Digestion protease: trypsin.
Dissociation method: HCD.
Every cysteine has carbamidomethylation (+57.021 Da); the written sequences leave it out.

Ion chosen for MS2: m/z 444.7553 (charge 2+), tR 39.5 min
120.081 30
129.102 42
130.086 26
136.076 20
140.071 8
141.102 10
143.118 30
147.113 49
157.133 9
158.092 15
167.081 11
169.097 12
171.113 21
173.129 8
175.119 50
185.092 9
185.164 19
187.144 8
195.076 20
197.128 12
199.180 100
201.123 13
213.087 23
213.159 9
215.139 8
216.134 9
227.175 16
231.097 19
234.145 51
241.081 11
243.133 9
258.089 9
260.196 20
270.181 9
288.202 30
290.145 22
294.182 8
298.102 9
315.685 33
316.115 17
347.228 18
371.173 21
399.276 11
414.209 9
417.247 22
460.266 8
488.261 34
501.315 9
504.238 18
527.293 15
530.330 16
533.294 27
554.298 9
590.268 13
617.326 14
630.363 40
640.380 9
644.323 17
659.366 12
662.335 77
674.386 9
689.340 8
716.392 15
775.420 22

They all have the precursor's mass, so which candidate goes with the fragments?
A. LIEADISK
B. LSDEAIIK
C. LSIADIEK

Option A.

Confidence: firm
What each peak is: y1 147.113, y2 234.145, y3 347.228, y5 533.294, y6 662.335, y7 775.420, b2 227.175, y1-H2O 129.102, y1-NH3 130.086, y2-H2O 216.134, y6-H2O 644.323, a2 199.180, EAD-H2O internal 298.102, EAD internal 316.115